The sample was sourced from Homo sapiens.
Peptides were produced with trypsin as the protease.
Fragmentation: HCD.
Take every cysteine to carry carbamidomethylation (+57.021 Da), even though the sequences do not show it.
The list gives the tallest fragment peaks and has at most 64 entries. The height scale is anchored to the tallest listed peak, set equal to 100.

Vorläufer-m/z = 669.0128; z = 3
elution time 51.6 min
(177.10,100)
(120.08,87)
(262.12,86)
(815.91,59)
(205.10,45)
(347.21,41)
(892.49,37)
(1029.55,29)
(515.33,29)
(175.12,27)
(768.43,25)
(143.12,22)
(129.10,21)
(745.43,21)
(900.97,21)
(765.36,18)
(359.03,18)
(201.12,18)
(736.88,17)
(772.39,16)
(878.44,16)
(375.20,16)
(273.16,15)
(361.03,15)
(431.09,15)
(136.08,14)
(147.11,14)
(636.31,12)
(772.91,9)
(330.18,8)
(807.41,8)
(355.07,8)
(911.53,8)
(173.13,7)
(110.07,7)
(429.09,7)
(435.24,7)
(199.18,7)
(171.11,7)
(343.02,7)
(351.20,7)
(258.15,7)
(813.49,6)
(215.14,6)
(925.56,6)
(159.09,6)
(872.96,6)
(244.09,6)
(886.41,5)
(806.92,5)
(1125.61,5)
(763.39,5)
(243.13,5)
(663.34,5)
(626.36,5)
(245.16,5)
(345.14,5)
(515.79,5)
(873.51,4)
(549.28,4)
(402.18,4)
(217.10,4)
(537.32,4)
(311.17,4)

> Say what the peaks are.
{"y1 +R": 175.12, "y4 +NLL": 515.33, "y6 +TE": 745.43, "y7 +F": 892.49, "y8 +H": 1029.55, "y12++": 736.88, "y13++ +A": 772.39, "y14++ +S": 815.91, "y16++ +GL": 900.97, "b2 +GF": 205.10, "b3 +G": 262.12, "b4 +L": 375.20, "y5-H2O": 626.36, "y13-H2O++": 763.39, "y14-H2O++": 806.92, "y14-NH3++": 807.41, "a2": 177.10, "a4": 347.21, "prec-NH3+++": 663.34, "internal-GL-CO": 143.12, "internal-GL": 171.11, "internal-LS-CO": 173.13, "internal-LS": 201.12, "internal-QD": 244.09, "internal-GLS": 258.15, "internal-TQD": 345.14, "Imm-H": 110.07, "Imm-F": 120.08}

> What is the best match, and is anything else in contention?
GFGLSATQDVHFTENLLR
ID confidence: good, 90%

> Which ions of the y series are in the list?
y1, y4, y6, y7, y8, y12, y13, y14 and y16.

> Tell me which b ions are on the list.
b2, b3 and b4.